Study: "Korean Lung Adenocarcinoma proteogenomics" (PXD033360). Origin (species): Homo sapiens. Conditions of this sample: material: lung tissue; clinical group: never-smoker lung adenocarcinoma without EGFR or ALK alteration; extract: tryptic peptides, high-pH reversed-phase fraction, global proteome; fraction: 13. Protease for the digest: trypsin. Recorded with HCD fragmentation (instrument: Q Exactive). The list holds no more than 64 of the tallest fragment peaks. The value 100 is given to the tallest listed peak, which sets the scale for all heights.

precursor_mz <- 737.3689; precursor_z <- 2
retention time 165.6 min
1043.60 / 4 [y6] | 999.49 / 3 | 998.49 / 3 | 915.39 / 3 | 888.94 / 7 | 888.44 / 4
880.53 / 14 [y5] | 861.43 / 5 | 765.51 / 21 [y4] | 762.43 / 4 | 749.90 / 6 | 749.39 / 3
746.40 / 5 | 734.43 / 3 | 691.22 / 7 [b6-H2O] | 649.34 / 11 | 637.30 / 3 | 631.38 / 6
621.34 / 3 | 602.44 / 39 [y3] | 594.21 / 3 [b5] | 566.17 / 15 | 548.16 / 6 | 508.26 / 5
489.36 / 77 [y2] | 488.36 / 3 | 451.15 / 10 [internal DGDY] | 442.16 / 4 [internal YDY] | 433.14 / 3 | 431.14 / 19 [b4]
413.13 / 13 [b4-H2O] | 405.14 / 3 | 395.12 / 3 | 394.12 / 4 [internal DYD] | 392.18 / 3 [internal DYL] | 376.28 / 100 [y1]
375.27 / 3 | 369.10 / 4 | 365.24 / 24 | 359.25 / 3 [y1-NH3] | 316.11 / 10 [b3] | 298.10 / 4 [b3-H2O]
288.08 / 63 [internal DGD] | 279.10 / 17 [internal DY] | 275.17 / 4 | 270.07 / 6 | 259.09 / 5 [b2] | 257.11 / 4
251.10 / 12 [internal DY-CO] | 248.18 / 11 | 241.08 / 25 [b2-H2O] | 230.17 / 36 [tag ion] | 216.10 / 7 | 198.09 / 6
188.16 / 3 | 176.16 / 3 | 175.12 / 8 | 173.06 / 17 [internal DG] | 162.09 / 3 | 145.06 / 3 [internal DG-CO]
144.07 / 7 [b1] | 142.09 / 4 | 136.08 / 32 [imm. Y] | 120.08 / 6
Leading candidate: [+42.0106]-TDGDYDYLIK[+229.1629]
Est. probability: 0.99
Formula: C64[13C]4H101N12[15N]O23
Theoretical neutral mass: 1472.7238 Da
Cleavages seen: 9 of 9
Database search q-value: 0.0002
Protein's organism: Homo sapiens
Order taken from the database: none